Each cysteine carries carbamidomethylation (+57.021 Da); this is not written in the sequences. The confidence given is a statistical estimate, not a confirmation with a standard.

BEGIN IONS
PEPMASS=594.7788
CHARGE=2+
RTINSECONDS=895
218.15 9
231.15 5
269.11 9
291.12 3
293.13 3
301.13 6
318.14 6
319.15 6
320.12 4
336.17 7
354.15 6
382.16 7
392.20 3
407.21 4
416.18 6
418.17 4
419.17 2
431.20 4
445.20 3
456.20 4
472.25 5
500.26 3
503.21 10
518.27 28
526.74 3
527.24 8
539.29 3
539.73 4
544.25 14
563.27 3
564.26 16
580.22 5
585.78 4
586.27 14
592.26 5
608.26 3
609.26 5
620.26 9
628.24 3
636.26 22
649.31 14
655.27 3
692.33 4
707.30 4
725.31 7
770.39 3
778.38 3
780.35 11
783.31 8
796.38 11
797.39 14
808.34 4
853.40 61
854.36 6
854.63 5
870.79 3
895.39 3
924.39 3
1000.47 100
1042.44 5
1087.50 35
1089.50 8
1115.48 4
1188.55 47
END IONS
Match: TSFGFMHYAK
Est. probability: 99%
Calculated mass: 1187.5434 Da | Precursor mass error: -0.3 ppm | Bond coverage: 9 of 9 | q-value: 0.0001 | Protein: Sphingolipid C4-hydroxylase SUR2 (SUR2, P38992) | Measured neutral mass: 1187.543 Da | Residues whose order the peaks leave open: none
Fragment assignments: 218.15 = y2, 301.13 = internal HY, 318.14 = b3-H2O, 500.26 = y4-H2O, 503.21 = internal MHYA, 518.27 = y4, 544.25 = y9²⁺, 585.78 = p-H2O²⁺, 586.27 = p-NH3²⁺, 649.31 = y5, 780.35 = a7, 796.38 = y6, 808.34 = b7, 853.40 = y7, 1000.47 = y8, 1042.44 = b9, 1087.50 = y9

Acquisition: Sample origin: Saccharomyces cerevisiae. Experimental condition: strain: BY4741; material: isolated vacuoles; genotype: vps35 deletion; time: stationary phase. The digest was prepared with trypsin. The instrument was timsTOF Pro.